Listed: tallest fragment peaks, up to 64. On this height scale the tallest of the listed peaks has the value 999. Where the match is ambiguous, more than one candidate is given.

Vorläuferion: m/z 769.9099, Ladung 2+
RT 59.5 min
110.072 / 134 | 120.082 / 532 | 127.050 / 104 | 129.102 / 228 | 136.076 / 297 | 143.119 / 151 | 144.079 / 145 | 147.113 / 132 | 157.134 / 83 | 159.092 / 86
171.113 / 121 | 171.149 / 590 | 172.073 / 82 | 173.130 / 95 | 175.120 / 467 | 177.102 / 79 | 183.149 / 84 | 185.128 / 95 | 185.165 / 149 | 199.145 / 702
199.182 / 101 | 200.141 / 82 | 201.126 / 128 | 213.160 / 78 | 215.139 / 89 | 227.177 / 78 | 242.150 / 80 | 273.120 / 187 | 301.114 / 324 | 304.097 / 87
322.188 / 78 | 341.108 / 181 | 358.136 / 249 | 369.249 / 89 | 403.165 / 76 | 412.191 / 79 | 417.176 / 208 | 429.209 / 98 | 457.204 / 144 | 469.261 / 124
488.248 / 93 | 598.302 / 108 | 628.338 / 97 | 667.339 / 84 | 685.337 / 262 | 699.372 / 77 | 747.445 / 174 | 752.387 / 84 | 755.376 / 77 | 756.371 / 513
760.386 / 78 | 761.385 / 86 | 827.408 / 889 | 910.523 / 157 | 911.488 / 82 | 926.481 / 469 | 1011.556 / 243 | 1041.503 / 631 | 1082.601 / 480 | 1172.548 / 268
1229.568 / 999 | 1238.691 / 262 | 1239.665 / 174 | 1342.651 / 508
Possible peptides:
1. [Carbamidomethyl]-NEGVATYAAAVLFR, probability 75%
2. NE[Carbamidomethyl]GVATYAAAVLFR, probability 10%
Positional isomers that this scan does not fully resolve.
From protein: Catenin beta-1 (CTNNB1, P35222)
Residues: 648-661
Taxon: Homo sapiens
Precursor neutral mass: 1537.805 Da
Ion assignments for the first candidate: 175.120 [y1], 322.188 [y2], 747.445 [y7], 910.523 [y8], 1011.556 [y9], 1082.601 [y10], 1238.691 [y12], 172.073 [b1], 301.114 [b2], 358.136 [b3], 457.204 [b4], 341.108 [b3-NH3], 144.079 [a1], 273.120 [a2], 429.209 [a4], 761.385 [parent-NH3++], 242.150 [internal AAV], 120.082 [imm F], 136.076 [imm Y]

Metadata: This one is from Homo sapiens. Experimental condition: material: kidney biopsy, formalin-fixed paraffin-embedded; clinical group: focal segmental glomerulosclerosis (children). The digest was prepared with trypsin. Fragmentation by HCD; spectra measured on Q Exactive HF.